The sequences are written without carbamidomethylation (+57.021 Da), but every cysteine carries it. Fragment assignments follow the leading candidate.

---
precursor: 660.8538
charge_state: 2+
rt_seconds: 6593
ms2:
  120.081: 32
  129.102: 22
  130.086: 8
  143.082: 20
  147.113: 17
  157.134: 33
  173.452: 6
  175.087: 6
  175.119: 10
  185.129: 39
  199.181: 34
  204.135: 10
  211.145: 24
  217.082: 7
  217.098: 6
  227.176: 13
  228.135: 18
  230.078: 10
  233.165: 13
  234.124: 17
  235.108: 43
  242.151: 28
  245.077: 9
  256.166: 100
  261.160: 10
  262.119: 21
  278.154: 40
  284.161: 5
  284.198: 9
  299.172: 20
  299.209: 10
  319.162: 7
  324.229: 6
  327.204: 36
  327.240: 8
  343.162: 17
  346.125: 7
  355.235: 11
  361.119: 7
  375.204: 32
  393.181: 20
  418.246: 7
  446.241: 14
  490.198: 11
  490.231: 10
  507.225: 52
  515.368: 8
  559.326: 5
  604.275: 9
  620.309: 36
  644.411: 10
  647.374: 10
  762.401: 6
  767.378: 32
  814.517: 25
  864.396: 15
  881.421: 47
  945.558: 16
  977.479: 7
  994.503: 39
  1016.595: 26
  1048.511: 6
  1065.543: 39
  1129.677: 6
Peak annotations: 147.11 -> y1, 278.15 -> y2, 393.18 -> y3, 507.23 -> y4, 620.31 -> y5, 767.38 -> y6, 881.42 -> y7, 994.50 -> y8, 1065.54 -> y9, 143.08 -> b2, 256.17 -> b3, 327.20 -> b4, 129.10 -> y1-H2O, 130.09 -> y1-NH3, 490.20 -> y4-NH3, 864.40 -> y7-NH3, 977.48 -> y8-NH3, 1048.51 -> y9-NH3, 299.21 -> a4, 157.13 -> int(AI-CO), 185.13 -> int(AI), 228.14 -> int(LN), 230.08 -> int(ND), 233.17 -> int(FL-CO), 234.12 -> int(NF-CO), 261.16 -> int(FL), 262.12 -> int(NF), 299.17 -> int(ALN), 343.16 -> int(LND), 361.12 -> int(NDM), 375.20 -> int(LNF), 446.24 -> int(ALNF), 490.23 -> int(FLND), 120.08 -> imm. F
Suggested sequence: AAIALNFLNDMK (prob. 99%)
Modified residues: none | Molecular formula: C59H97N15O17S | Calculated monoisotopic mass: 1319.6908 Da | Error: +1.7 ppm | Intensity explained: 69% | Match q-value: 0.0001 | Taxon: Fusobacterium nucleatum | Order not shown by the fragments: none
Another precursor seems to contribute: ILGAILFEQTMDSKIDGK, 3+, precursor 660.36. Ions: 204.14 -> y2, 227.18 -> b2, 284.20 -> b3, 319.16 -> y3, 355.24 -> b4, 647.37 -> y6, 762.40 -> y7

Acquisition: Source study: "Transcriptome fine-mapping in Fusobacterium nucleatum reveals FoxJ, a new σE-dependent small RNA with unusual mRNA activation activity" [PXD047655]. Organism(s): Fusobacterium nucleatum subsp. nucleatum ATCC 23726. The sample: strain: ATCC 23726; material: cells; genome: NZ_CP028109.1. Proteins were cut into peptides with trypsin. The instrument was Orbitrap Fusion, and the fragmentation method was HCD.